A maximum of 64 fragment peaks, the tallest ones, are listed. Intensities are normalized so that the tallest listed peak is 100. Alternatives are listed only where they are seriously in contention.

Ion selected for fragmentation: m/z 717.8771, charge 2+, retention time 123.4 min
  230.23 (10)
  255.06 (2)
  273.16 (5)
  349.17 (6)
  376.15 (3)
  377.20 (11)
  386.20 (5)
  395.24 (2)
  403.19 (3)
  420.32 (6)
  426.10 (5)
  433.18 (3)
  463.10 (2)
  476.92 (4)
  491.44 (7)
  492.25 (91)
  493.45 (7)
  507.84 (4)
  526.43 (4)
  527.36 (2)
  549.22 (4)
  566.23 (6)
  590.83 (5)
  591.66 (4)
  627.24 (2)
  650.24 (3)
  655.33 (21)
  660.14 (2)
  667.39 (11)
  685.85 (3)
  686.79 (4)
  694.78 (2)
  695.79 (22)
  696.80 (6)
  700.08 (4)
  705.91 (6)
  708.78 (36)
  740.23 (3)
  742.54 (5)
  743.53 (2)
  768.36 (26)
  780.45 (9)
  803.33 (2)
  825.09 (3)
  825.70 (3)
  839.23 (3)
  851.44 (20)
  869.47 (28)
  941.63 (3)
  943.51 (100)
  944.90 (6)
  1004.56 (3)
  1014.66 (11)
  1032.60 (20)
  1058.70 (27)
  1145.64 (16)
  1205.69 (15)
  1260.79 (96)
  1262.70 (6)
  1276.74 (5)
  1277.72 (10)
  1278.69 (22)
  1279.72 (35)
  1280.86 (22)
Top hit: [TMT6plex]-FDYITYLDR
Posterior probability: 99%
Alternatives: none
Theoretical neutral mass: 1433.7394 Da
Precursor error: +0.2 ppm
Bond coverage: 8 of 8
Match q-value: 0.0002
Neutral mass: 1433.740 Da
Residues the ladder does not order: none
What each peak is:
  230.23 (10) [unassigned]
  255.06 (2) [unassigned]
  273.16 (5) [y2-NH3]
  349.17 (6) [a1]
  376.15 (3) [unassigned]
  377.20 (11) [b1]
  386.20 (5) [y3-NH3]
  395.24 (2) [unassigned]
  403.19 (3) [y3]
  420.32 (6) [unassigned]
  426.10 (5) [unassigned]
  433.18 (3) [unassigned]
  463.10 (2) [unassigned]
  476.92 (4) [unassigned]
  491.44 (7) [unassigned]
  492.25 (91) [b2]
  493.45 (7) [b2 isotope]
  507.84 (4) [unassigned]
  526.43 (4) [unassigned]
  527.36 (2) [unassigned]
  549.22 (4) [y4-NH3]
  566.23 (6) [y4]
  590.83 (5) [unassigned]
  591.66 (4) [unassigned]
  627.24 (2) [unassigned]
  650.24 (3) [y5-NH3]
  655.33 (21) [b3]
  660.14 (2) [unassigned]
  667.39 (11) [y5]
  685.85 (3) [unassigned]
  686.79 (4) [unassigned]
  694.78 (2) [unassigned]
  695.79 (22) [unassigned]
  696.80 (6) [unassigned]
  700.08 (4) [unassigned]
  705.91 (6) [unassigned]
  708.78 (36) [precursor-H2O++]
  740.23 (3) [unassigned]
  742.54 (5) [unassigned]
  743.53 (2) [unassigned]
  768.36 (26) [b4]
  780.45 (9) [y6]
  803.33 (2) [unassigned]
  825.09 (3) [unassigned]
  825.70 (3) [unassigned]
  839.23 (3) [unassigned]
  851.44 (20) [b5-H2O]
  869.47 (28) [b5]
  941.63 (3) [unassigned]
  943.51 (100) [y7]
  944.90 (6) [unassigned]
  1004.56 (3) [a6]
  1014.66 (11) [b6-H2O]
  1032.60 (20) [b6]
  1058.70 (27) [y8]
  1145.64 (16) [b7]
  1205.69 (15) [unassigned]
  1260.79 (96) [b8]
  1262.70 (6) [unassigned]
  1276.74 (5) [unassigned]
  1277.72 (10) [unassigned]
  1278.69 (22) [unassigned]
  1279.72 (35) [unassigned]
  1280.86 (22) [unassigned]

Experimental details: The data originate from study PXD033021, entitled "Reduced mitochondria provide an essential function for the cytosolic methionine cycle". The origin of the sample is Paratrimastix pyriformis. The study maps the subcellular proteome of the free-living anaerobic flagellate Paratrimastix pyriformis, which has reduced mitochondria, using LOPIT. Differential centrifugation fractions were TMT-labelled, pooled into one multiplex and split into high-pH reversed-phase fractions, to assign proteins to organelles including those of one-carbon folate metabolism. Recorded for this sample: material: cells; tmt channels: differential centrifugation subcellular fractions (LOPIT). Proteins were cut into peptides with trypsin. Fragmentation by CID; spectra measured on Orbitrap Fusion. The fragment scans are low resolution (about ±0.5 m/z).